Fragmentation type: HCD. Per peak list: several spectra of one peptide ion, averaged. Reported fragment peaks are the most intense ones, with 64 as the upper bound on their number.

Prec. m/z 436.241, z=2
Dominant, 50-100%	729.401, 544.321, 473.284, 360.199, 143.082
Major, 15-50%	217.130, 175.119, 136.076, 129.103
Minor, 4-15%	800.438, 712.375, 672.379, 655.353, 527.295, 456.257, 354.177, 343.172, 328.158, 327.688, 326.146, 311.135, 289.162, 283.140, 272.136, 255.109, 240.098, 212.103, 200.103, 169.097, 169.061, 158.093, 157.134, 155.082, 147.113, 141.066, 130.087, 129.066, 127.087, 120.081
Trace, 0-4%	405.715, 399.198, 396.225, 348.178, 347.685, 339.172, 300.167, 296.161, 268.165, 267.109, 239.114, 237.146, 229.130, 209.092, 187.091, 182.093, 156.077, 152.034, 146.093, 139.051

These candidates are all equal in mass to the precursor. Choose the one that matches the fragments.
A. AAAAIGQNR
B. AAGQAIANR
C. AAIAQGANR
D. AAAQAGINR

B, sequence AAGQAIANR. b and y ions that find a matching peak: 5 for A, 13 for B, 6 for C and 5 for D.

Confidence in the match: very strong, 99%
Ion assignments: 129.07 [AG internal] | 143.08 [b2] | 158.09 [y1-NH3] | 175.12 [y1] | 182.09 [b3-H2O] | 200.10 [b3] | 237.15 [y4(2+)] | 272.14 [y2-NH3] | 289.16 [y2] | 300.17 [a4] | 311.14 [b4-NH3] | 328.16 [b4] | 343.17 [y3-NH3] | 360.20 [y3] | 399.20 [b5] | 456.26 [y4-NH3] | 473.28 [y4] | 527.30 [y5-NH3] | 544.32 [y5] | 655.35 [y6-NH3] | 672.38 [y6] | 712.38 [y7-NH3] | 729.40 [y7] | 800.44 [y8]